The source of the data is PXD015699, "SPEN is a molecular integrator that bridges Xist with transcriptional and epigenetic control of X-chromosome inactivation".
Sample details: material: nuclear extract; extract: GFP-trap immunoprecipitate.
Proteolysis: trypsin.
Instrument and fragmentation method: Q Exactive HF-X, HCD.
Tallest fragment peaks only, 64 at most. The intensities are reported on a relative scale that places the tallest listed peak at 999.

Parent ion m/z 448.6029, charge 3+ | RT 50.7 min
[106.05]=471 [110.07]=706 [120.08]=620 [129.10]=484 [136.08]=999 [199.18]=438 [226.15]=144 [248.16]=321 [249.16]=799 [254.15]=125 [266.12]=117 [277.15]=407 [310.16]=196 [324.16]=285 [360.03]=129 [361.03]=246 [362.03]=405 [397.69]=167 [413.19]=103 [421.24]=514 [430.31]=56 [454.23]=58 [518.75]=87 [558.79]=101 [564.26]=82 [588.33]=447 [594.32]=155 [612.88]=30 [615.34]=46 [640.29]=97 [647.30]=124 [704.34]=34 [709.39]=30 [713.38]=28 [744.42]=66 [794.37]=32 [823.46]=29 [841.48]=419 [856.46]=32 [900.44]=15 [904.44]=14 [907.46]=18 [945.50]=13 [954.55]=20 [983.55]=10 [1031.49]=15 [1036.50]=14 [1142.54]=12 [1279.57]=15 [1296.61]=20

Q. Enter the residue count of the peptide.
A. It has 12 residues.

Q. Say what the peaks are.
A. 248.16: y2, 588.33: y5, 744.42: y7, 841.48: y8, 421.24: y8++, 954.55: y9, 277.15: b2, 129.10: y1-H2O, 823.46: y8-H2O, 249.16: a2, 226.15: int PK, 254.15: int PGV, 594.32: int PGVPKD, 136.08: Imm-Y

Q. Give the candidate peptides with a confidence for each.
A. LYIIPGVPKDTK - 0.99

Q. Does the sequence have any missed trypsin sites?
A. Missed cleavage count: 1; located after K9.

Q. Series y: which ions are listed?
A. y2, y5, y7, y8 and y9.

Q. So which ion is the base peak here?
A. The annotation at m/z 136.08 is Imm-Y, which stands for the immonium ion of tyrosine.

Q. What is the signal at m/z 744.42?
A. mz=744.42; ion=y7; description=the last 7 residues (GVPKDTK), charge 1+